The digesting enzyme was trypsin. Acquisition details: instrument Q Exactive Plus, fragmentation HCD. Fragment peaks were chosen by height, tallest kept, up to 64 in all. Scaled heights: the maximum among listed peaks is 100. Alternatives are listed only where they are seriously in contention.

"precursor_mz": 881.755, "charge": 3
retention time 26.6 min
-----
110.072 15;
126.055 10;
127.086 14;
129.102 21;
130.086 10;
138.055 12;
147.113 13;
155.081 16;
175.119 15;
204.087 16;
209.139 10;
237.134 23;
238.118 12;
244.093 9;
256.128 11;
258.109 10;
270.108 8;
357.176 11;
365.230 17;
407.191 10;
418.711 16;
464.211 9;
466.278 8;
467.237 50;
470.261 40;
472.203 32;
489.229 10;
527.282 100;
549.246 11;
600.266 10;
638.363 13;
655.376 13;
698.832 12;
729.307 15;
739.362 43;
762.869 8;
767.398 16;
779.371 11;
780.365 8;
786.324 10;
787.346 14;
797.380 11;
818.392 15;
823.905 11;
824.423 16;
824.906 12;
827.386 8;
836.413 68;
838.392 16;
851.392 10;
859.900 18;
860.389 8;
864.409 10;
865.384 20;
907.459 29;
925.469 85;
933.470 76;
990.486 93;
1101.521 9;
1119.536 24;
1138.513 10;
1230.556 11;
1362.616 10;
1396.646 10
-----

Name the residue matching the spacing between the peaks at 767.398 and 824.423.
For a gap of 57.025, the match is glycine (G), with residue mass 57.021.

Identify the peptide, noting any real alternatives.
KHVTTAEGTPGTTDQEGPPPDGPPEK (99%)

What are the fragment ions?
147.113 [y1], 470.261 [y4], 527.282 [y5], 739.362 [y7], 836.413 [y8], 418.711 [y8++], 933.470 [y9], 467.237 [y9++], 990.486 [y10], 1119.536 [y11], 1362.616 [y13], 859.900 [y17++], 365.230 [b3], 466.278 [b4], 638.363 [b6], 767.398 [b7], 824.423 [b8], 925.469 [b9], 1396.646 [b14], 698.832 [b14++], 762.869 [b15++], 827.386 [b16++], 129.102 [y1-H2O], 130.086 [y1-NH3], 818.392 [y8-H2O], 1101.521 [y11-H2O], 1230.556 [y12-NH3], 851.392 [y17-NH3++], 907.459 [b9-H2O], 127.086 [int(PG-CO)], 155.081 [int(PG)], 209.139 [int(HV-CO)], 237.134 [int(HV)], 238.118 [int(GTP-H2O)], 244.093 [int(DQ)], 256.128 [int(GTP)], 258.109 [int(QE)], 270.108 [int(PDG)], 357.176 [int(TPGT)], 407.191 [int(PPPD)], 464.211 [int(PPPDG)], 472.203 [int(PGTTD)], 600.266 [int(PGTTDQ)], 110.072 [immonium H]